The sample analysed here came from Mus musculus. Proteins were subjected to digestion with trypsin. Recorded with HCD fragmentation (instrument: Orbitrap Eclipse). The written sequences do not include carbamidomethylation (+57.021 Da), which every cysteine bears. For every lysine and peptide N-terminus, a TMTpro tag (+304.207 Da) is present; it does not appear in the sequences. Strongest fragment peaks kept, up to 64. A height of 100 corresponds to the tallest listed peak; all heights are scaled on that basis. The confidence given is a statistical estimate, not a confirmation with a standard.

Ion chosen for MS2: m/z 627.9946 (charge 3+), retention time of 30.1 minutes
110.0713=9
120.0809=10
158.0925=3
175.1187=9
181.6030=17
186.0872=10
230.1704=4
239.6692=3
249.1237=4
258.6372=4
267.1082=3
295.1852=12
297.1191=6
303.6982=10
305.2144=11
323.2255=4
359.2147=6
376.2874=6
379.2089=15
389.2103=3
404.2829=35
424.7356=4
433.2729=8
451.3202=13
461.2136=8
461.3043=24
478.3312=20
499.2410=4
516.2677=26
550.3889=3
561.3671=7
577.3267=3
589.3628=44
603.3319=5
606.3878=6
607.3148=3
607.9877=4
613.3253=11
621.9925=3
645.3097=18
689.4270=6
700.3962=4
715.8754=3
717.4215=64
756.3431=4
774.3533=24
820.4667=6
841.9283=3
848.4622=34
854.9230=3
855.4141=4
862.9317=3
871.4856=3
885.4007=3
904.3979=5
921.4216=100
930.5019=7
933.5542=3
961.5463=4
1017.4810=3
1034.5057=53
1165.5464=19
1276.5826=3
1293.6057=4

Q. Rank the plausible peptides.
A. VGQQMIFEEHGFR (99%)

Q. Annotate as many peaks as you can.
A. y7+ = 921.4216, b4+ = 717.4215, y8+ = 1034.5057, b3+ = 589.3628, b1+ = 404.2829, b5+ = 848.4622, y4+ = 516.2677, y6+ = 774.3533, b2+ = 461.3043, y9+ = 1165.5464, y5+ = 645.3097, y3+ = 379.2089, cleaved tag = 305.2144, immonium F = 120.0809, int GQ = 186.0872, y1+ = 175.1187, immonium H = 110.0713, y7++ = 461.2136, a3+ = 561.3671, a5+ = 820.4667, a4+ = 689.4270, a1+ = 376.2874, y7-NH3+ = 904.3979, b4-NH3+ = 700.3962, y4-NH3+ = 499.2410, b6+ = 961.5463, y4++ = 258.6372, y10+ = 1293.6057, y6-H2O+ = 756.3431, y10-NH3+ = 1276.5826, y1-NH3+ = 158.0925, int EH = 267.1082, a6+ = 933.5542, y8-NH3+ = 1017.4810, parent-H2O+++ = 621.9925

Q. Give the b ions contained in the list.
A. b1, b2, b3, b4, b5 and b6.

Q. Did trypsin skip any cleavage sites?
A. No missed sites.

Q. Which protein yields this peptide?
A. Fibronectin (Fn1, P11276), residues 2136 to 2148.